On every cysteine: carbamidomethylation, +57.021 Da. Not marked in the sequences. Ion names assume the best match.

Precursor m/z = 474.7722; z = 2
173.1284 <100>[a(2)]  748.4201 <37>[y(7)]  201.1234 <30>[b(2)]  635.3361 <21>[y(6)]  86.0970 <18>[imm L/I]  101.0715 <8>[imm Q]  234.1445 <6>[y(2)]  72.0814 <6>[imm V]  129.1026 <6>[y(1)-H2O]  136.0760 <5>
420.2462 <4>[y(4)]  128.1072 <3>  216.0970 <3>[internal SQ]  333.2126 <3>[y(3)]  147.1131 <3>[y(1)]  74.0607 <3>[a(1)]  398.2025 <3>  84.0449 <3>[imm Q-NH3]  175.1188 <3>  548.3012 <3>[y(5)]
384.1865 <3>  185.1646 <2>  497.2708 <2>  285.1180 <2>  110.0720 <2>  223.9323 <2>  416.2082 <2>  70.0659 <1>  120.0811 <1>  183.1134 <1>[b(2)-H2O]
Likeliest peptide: TVISQSVSK
Assignment confidence: 99%
Other candidates: n/a
Modified residues: none; Formula: C40H73N11O15; Monoisotopic mass: 947.5288 Da; Share of listed intensity explained: 89%; Bond coverage: 7 of 8; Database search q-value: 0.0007; Stretches of unproven order: T1-V2

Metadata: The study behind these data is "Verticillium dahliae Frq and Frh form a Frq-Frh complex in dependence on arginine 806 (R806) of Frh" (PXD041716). Species of origin: Verticillium dahliae JR2. Conditions of this sample: strain: JR2; material: mycelium; medium: simulated xylem medium; time: 2 days; extract: GFP pull-down eluate. The protein sample was treated with trypsin for digestion. Measured on Q Exactive HF. The peak lists were processed by MaxQuant, which moves fragments of known charge to their 1+ m/z.